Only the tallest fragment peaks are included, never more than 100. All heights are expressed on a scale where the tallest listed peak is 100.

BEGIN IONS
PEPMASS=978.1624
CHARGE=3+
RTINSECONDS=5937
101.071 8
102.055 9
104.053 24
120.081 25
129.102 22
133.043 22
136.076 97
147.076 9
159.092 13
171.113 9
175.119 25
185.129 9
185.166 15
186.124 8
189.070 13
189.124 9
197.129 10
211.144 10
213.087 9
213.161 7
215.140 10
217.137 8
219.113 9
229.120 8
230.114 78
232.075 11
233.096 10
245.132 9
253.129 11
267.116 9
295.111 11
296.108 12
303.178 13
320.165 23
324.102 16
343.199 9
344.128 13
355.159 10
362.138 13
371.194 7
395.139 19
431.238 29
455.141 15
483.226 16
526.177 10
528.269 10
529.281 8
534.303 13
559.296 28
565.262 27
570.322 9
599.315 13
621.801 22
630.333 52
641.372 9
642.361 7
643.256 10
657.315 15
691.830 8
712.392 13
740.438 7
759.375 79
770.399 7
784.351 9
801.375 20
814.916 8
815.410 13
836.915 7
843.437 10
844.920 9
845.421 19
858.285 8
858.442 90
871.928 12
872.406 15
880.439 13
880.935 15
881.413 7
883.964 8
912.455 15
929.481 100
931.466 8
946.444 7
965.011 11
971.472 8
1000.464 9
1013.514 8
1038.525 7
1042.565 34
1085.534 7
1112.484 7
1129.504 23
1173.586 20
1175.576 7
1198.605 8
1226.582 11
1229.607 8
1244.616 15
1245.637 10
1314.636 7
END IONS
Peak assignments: 175.119: y1 | 303.178: y2 | 431.238: y3 | 559.296: y4 | 630.333: y5 | 759.375: y6 | 858.442: y7 | 929.481: y8 | 1042.565: y9 | 233.096: b2 | 362.138: b3 | 844.920: b17++ | 880.439: b18++ | 912.455: y8-NH3 | 344.128: b3-H2O | 871.928: b18-NH3++ | 371.194: AVEA internal | 101.071: imm(Q) | 102.055: imm(E) | 104.053: imm(M) | 880.935: b18++ isotope
Candidate: MTELNSAMAVLGKEAAAAMLAVEAQQQR (0.99)
Modifications: none; Molecular formula: C122H210N36O41S3; Matched intensity: 36%; Bond coverage: 13 of 27; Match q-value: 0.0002; Neutral mass: 2931.465 Da; Order not shown by the fragments: M1-T2, L4-A17

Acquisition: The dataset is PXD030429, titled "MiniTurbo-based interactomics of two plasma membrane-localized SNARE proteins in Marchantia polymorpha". The biological source of the sample is Marchantia polymorpha. The study sets up miniTurbo-based proximity biotin labelling in the liverwort Marchantia polymorpha, using the plasma membrane SNARE proteins MpSYP12A and MpSYP13B as baits. Streptavidin pulldowns are compared with a Myc co-immunoprecipitation approach to identify candidate interactors of each SNARE. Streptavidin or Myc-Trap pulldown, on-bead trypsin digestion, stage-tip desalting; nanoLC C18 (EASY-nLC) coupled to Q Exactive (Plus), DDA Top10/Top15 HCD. enzyme=trypsin. MS2 spectra: HCD, acquired on Q Exactive.